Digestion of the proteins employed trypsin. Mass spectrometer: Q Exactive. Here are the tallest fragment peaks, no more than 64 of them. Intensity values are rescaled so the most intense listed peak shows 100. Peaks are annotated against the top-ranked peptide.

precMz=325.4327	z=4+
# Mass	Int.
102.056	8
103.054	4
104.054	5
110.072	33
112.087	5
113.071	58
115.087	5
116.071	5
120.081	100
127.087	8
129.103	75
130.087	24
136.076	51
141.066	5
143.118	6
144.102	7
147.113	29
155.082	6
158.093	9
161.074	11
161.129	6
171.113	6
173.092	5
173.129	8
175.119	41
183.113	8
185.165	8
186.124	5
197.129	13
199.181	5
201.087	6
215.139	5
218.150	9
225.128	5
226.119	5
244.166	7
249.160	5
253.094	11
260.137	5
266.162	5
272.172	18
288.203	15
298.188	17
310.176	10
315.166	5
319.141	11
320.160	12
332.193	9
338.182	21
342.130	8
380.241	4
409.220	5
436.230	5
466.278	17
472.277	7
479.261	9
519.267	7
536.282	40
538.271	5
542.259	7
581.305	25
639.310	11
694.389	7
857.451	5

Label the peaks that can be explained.
175.119  y1 +R
338.182  y2 +Y
466.278  y3 +K
581.305  y4 +D
694.389  y5 +I
857.451  y6 +Y
158.093  y1-NH3
225.128  y3-NH3^2
102.056  immonium E
112.087  immonium R-NH3
136.076  immonium Y

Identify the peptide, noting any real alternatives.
{"LKAEYIDKYR": "firm"}

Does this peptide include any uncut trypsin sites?
Total missed: 2 (after K2 and K8).

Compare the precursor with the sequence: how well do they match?
The theoretical m/z is 325.4330, which gives an error of -1.0 ppm.

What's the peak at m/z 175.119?
The peak at m/z 175.119 comes from y1, that is, the last residue (R), charge 1+.